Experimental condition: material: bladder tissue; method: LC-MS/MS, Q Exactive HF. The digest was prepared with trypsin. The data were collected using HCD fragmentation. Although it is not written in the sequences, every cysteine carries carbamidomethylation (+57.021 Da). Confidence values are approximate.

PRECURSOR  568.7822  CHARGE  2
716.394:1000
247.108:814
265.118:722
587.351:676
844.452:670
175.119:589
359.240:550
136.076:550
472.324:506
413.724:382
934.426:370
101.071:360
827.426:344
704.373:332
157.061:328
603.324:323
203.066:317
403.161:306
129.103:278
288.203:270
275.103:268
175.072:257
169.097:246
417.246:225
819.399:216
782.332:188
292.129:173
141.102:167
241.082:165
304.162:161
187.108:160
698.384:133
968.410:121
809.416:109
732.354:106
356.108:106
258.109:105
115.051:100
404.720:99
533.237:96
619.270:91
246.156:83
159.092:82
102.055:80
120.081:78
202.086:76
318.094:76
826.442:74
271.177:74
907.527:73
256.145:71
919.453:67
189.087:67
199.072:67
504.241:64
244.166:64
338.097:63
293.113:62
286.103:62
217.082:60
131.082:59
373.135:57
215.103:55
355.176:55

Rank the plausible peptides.
EYQEDLALR, probability 0.99

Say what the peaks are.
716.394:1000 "y6"
247.108:814 "n/a"
265.118:722 "a2"
587.351:676 "y5"
844.452:670 "y7"
175.119:589 "y1"
359.240:550 "y3"
136.076:550 "immonium Y"
472.324:506 "y4"
413.724:382 "y7-H2O^2"
934.426:370 "n/a"
101.071:360 "immonium Q"
827.426:344 "y7-NH3"
704.373:332 "n/a"
157.061:328 "n/a"
603.324:323 "n/a"
203.066:317 "n/a"
403.161:306 "b3-H2O"
129.103:278 "n/a"
288.203:270 "y2"
275.103:268 "b2-H2O"
175.072:257 "n/a"
169.097:246 "n/a"
417.246:225 "n/a"
819.399:216 "n/a"
782.332:188 "n/a"
292.129:173 "internal YQ"
141.102:167 "n/a"
241.082:165 "n/a"
304.162:161 "n/a"
187.108:160 "n/a"
698.384:133 "y6-H2O"
968.410:121 "n/a"
809.416:109 "n/a"
732.354:106 "n/a"
356.108:106 "n/a"
258.109:105 "internal QE"
115.051:100 "n/a"
404.720:99 "n/a"
533.237:96 "n/a"
619.270:91 "n/a"
246.156:83 "n/a"
159.092:82 "n/a"
102.055:80 "a1"
120.081:78 "n/a"
202.086:76 "n/a"
318.094:76 "n/a"
826.442:74 "y7-H2O"
271.177:74 "y2-NH3"
907.527:73 "n/a"
256.145:71 "n/a"
919.453:67 "n/a"
189.087:67 "n/a"
199.072:67 "n/a"
504.241:64 "n/a"
244.166:64 "n/a"
338.097:63 "n/a"
293.113:62 "b2"
286.103:62 "n/a"
217.082:60 "n/a"
131.082:59 "n/a"
373.135:57 "internal QED"
215.103:55 "n/a"
355.176:55 "n/a"
Likely interfering peptide: SDDDTWIER (2+, m/z 568.75): 203.066 b2 | 304.162 y2 | 318.094 b3 | 417.246 y3 | 603.324 y4 | 704.373 y5 | 819.399 y6 | 934.426 y7